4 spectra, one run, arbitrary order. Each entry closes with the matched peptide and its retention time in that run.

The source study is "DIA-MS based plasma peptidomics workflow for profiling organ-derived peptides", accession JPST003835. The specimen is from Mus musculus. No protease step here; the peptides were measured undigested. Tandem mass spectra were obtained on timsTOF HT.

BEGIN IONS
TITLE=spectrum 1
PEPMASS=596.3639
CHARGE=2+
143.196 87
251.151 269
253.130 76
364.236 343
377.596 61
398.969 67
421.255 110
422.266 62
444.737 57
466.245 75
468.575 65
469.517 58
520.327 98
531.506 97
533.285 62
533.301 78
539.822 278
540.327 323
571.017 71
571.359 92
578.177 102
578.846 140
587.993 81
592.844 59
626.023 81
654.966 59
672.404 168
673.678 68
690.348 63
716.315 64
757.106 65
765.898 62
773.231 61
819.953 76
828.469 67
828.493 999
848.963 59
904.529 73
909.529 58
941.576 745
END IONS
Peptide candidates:
#1 LHLGVTPSVLR: 0.99
Assigned peaks: {"y5": 571.359, "y6": 672.404, "y8": 828.493, "y9": 941.576, "y10++": 539.822, "b2": 251.151, "b3": 364.236, "b4": 421.255, "b5": 520.327, "b9": 904.529, "y10++ M+1": 540.327}
Elution time: 28.2 minutes

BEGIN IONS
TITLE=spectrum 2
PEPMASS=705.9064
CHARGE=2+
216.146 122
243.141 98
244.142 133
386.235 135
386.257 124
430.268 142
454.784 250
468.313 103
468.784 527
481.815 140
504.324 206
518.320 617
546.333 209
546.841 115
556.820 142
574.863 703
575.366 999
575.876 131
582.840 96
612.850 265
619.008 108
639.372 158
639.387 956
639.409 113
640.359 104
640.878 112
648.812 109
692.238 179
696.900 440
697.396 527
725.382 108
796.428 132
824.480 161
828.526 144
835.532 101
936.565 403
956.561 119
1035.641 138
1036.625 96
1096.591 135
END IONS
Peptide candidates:
#1 SVKAKTAHIVLED: 0.99
Assigned peaks: {"y6": 725.382, "y7": 796.428, "y10": 1096.591, "y11++": 612.850, "b4": 386.235, "b9": 936.565, "b9++": 468.784, "b10": 1035.641, "b10++": 518.320, "b11++": 574.863, "b12++": 639.387, "parent-H2O++": 696.900, "parent-NH3++": 697.396, "b11++ M+1": 575.366}
Elution time: 12.6 minutes

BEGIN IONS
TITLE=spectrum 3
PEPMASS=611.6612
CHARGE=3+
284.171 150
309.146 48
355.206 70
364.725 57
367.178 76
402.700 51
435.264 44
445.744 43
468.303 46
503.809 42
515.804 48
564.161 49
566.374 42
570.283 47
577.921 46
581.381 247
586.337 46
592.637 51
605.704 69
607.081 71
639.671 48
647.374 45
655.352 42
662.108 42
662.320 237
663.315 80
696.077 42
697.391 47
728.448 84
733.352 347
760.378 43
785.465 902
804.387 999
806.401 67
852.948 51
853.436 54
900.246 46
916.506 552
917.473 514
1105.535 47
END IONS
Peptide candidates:
#1 KPDGTYAAIMGFILAHK: 0.99
Assigned peaks: {"y2": 284.171, "y3": 355.206, "y5": 581.381, "y6": 728.448, "y6++": 364.725, "y7": 785.465, "y8": 916.506, "y11++": 586.337, "y16++": 852.948, "b6": 662.320, "b7": 733.352, "b7++": 367.178, "b8": 804.387, "b8++": 402.700, "b9": 917.473, "b11": 1105.535}
Elution time: 45.0 minutes

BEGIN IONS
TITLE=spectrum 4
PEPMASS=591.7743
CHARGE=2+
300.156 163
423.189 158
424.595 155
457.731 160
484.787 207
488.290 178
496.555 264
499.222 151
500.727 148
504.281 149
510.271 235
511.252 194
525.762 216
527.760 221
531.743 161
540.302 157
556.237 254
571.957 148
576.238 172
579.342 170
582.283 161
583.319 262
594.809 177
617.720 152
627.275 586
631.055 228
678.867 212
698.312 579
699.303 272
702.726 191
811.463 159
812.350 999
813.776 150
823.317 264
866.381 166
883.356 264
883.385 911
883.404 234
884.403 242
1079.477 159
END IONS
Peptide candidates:
#1 DALANAAGHLDD: 0.99
Assigned peaks: {"y5": 556.237, "y6": 627.275, "y7": 698.312, "y8": 812.350, "y9": 883.385, "b3": 300.156}
Elution time: 19.0 minutes